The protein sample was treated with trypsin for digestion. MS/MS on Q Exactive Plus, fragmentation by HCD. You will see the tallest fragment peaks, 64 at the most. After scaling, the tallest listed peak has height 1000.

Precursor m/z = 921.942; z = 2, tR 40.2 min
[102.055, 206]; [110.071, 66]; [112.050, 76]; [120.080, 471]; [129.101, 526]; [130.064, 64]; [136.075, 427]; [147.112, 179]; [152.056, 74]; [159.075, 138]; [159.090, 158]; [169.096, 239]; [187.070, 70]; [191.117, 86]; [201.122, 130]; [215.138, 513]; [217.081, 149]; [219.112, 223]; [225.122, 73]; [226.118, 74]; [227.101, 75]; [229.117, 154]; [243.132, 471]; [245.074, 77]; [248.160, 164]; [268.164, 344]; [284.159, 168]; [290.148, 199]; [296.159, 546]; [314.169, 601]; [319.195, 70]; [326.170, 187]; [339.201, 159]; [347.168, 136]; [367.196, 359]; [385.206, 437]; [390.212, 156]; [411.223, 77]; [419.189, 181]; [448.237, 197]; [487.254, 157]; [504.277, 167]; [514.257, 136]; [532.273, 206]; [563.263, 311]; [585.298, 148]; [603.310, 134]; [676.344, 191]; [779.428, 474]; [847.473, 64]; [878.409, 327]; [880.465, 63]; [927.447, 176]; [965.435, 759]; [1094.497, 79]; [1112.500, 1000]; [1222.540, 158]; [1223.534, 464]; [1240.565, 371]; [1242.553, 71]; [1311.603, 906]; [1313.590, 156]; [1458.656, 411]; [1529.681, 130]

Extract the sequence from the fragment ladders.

Precursor: m/z 921.942; charge: 2+; neutral mass: 1841.869 Da.

The y-ion series, read from the C-terminus, with a start of 19.018 (water plus a proton):
y1 147.112: +128.094 = K
y2 248.160: +101.048 = T
y3 319.195: +71.035 = A
y4 448.237: +129.042 = E
y5 563.263: +115.026 = D
y6 676.344: +113.081 = L/I
y8 878.409: +202.065 = a gap that may be A + M, or C + V, or D + S (this step gives no order)
y9 965.435: +87.026 = S
y10 1112.500: +147.065 = F
y11 1240.565: +128.065 = Q
y12 1311.603: +71.038 = A
y13 1458.656: +147.053 = F
y14 1529.681: +71.025 = A
End of the y ladder to MH+: 313.20 = a gap that this step does not resolve

b series | from N-terminus | start H+ (1.007):
b2 243.132: +242.125 = a gap that may be E + L/I, or K + N (this step gives no order)
b3 314.169: +71.037 = A
b4 385.206: +71.037 = A
b5 532.273: +147.067 = F
b6 603.310: +71.037 = A

These steps get as far as [gap 242.125]AAFAQFS[gap 202.065]LDEATK, leaving the gaps open. Mass does not tell L from I, so L stands for either.

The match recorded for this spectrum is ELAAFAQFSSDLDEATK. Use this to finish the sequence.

- EL: calculated 242.127, observed 242.125
- SD: calculated 202.059, observed 202.065
Its calculated mass is 1841.868 Da, and the precursor gives 1841.869.

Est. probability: 99%
Marked peaks: 1112.500 -> y10, 1311.603 -> y12, 965.435 -> y9, 314.169 -> b3, 296.159 -> b3-18, 129.101 -> y1-18, 215.138 -> a2, 120.080 -> imm(F), 243.132 -> b2, 1223.534 -> y11-17, 385.206 -> b4, 1458.656 -> y13, 1240.565 -> y11, 367.196 -> b4-18, 878.409 -> y8, 563.263 -> y5, 219.112 -> int(AF), 532.273 -> b5, 102.055 -> a1, 290.148 -> int(AAF), 448.237 -> y4, 676.344 -> y6, 147.112 -> y1, 504.277 -> a5, 248.160 -> y2, 1222.540 -> y11-18, 229.117 -> int(DL), 217.081 -> int(DE-28), 585.298 -> b6-18, 347.168 -> int(FAQ), 514.257 -> b5-18, 603.310 -> b6, 201.122 -> int(DL-28), 1529.681 -> y14, 191.117 -> int(AF-28), 1094.497 -> y10-18, 245.074 -> int(DE), 225.122 -> b2-18, 319.195 -> y3